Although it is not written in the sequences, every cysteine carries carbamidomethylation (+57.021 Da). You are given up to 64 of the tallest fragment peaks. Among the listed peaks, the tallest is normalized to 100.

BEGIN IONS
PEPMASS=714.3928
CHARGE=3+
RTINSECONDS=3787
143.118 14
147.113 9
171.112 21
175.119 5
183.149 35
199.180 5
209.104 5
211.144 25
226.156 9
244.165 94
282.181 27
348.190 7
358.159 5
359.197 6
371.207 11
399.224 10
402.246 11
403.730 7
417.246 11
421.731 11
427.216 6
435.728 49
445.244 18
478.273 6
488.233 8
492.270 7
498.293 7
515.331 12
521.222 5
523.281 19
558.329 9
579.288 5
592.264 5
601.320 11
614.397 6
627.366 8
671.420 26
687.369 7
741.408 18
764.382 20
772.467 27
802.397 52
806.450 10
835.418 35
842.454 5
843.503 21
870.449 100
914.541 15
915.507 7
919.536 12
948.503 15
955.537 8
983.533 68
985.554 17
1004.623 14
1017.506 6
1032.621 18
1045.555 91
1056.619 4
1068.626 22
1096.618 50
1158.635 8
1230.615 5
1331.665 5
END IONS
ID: M[Oxidation]LRPLNELLPLAYIEDPK
Match confidence: 0.99
PTMs: oxidation on M1; Error: -1.7 ppm; Protein: Murinoglobulin-1 (Mug1, P28665); Position in protein: 154-171; Measured neutral mass: 2140.157 Da
Marked peaks:
y1 +K	147.113
y2 +P	244.165
y4 +ED	488.233
y5 +I	601.320
y6 +Y	764.382
y7 +A	835.418
y8 +L	948.503
y9 +P	1045.555
y9++	523.281
y10 +L	1158.635
b5	627.366
b6 +N	741.408
b6++	371.207
b7 +E	870.449
b7++	435.728
b8 +L	983.533
b8++	492.270
b9 +L	1096.618
y2-H2O	226.156
b7-CH4SO	806.450
b7-NH3++	427.216
b8-CH4SO	919.536
b9-CH4SO	1032.621
a7	842.454
a8	955.537
a9	1068.626
PL-CO internal	183.149
PL internal	211.144
PLA internal	282.181
LAY internal	348.190
IED internal	358.159
PLAY internal	445.244
YIED internal	521.222
PLAYI internal	558.329
PLAYIE internal	687.369
Probable co-eluting peptide: AVLDVAETGTEAAAATGVIGGIR (3+), giving b2 171.112, y1 175.119, b4 399.224, y4 402.246, b5 498.293, y5 515.331, y6 614.397, y7 671.420, y8 772.467, y9 843.503, y10 914.541, y12 1056.619

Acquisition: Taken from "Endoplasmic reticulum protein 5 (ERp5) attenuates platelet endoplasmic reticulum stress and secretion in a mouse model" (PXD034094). Origin (species): Mus musculus. The sample: genotype: wild type; material: platelet releasate; treatment: thrombin 0.5 U/ml; time: 5 min; sex: male. Proteolysis: trypsin. Acquisition details: instrument Q Exactive HF, fragmentation HCD.